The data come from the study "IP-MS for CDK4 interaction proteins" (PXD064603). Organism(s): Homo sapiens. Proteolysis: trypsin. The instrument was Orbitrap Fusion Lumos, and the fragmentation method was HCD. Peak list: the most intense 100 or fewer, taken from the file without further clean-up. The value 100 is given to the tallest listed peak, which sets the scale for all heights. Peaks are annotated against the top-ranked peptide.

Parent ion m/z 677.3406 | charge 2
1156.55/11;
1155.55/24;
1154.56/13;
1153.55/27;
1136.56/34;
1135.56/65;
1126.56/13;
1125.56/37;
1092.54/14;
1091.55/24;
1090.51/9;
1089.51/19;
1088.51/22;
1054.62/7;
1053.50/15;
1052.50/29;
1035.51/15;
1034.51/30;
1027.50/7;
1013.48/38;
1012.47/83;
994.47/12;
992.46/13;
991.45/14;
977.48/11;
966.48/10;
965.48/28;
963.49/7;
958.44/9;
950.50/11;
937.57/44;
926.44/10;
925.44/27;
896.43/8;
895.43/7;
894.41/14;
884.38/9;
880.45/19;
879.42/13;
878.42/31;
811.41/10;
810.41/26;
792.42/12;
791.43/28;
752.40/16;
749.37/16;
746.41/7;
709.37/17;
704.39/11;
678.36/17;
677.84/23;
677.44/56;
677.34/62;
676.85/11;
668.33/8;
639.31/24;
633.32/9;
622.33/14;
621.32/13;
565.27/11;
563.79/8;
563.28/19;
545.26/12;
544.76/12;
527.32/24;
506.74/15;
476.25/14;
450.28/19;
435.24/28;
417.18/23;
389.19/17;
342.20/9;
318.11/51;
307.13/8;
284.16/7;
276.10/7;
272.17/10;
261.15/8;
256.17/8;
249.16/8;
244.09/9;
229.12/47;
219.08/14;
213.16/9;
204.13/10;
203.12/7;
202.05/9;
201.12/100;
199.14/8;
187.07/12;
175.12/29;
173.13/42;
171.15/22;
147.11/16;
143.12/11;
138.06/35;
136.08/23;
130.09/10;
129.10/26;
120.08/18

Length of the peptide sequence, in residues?
12 amino acid residues.

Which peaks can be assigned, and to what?
175.12: y1 +R, 704.39: y6, 791.43: y7 +S, 965.48: y8 +C(+71.04), 1052.50: y9 +S, 1153.55: y10 +T, 201.12: b2 +SL, 284.16: b3-H2O, 173.13: a2, 668.33: prec-H2O²⁺, 677.34: prec²⁺, 677.84: prec²⁺+i, 966.48: y8+i, 1053.50: y9+i, 1154.56: y10+i

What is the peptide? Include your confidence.
1) SLTSC(+71.04)SSDITLR - 90%
Further peaks fit a co-eluting peptide: DIISDTSGDFRK/2 at m/z 677.34, with 147.11: y1, 229.12: b2, 342.20: b3, 450.28: y3, 709.37: y6, 810.41: y7, 925.44: y8, 1012.47: y9, 1125.56: y10